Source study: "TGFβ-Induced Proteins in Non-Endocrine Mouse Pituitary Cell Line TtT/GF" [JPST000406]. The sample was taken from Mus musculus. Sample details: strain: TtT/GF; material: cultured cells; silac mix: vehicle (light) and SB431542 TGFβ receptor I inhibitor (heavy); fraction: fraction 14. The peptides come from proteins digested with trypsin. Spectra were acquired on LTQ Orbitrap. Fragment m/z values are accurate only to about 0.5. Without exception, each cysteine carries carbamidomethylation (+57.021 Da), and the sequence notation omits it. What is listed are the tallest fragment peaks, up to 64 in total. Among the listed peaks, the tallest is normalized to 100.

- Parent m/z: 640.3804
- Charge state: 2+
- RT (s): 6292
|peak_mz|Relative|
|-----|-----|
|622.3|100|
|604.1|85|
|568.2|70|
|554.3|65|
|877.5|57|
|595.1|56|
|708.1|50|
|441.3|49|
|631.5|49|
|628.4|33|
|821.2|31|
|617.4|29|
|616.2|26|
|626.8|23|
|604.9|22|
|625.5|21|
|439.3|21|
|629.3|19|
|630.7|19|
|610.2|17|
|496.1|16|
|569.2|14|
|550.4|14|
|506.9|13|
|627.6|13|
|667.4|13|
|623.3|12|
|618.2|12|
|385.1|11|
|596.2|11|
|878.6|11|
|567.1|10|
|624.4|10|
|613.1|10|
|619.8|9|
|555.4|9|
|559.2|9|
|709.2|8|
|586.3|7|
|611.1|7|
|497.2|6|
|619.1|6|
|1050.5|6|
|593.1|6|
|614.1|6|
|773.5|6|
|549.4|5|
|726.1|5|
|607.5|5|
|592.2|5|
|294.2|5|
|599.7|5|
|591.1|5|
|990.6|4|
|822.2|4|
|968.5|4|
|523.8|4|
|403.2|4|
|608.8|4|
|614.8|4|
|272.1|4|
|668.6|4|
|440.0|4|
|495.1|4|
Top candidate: ECLPLIIFLR[Label:13C(6)]
P(correct): 0.99
Mods: a heavy SILAC label on R10
Formula: C54[13C]6H100N14O14S
Calculated monoisotopic mass: 1278.7465 Da
Precursor mass error: -0.2 ppm
Explained intensity: 28%
Cleavages seen: 6 of 9
Protein match: Small ribosomal subunit protein eS4 (Rps4x, P62702)
Protein positions: 40-49
Taxon: Mus musculus
Peak annotations:
- 554.3: y4+
- 877.5: y7+
- 441.3: y3+
- 631.5: parent-H2O++
- 439.3: y7++
- 496.1: y8++
- 667.4: y5+
- 385.1: b3-H2O+
- 878.6: y7+ isotope
- 613.1: b5+
- 555.4: y4+ isotope
- 294.2: y2+
- 990.6: y8+
- 968.5: b8-H2O+
- 403.2: b3+
- 272.1: b2-H2O+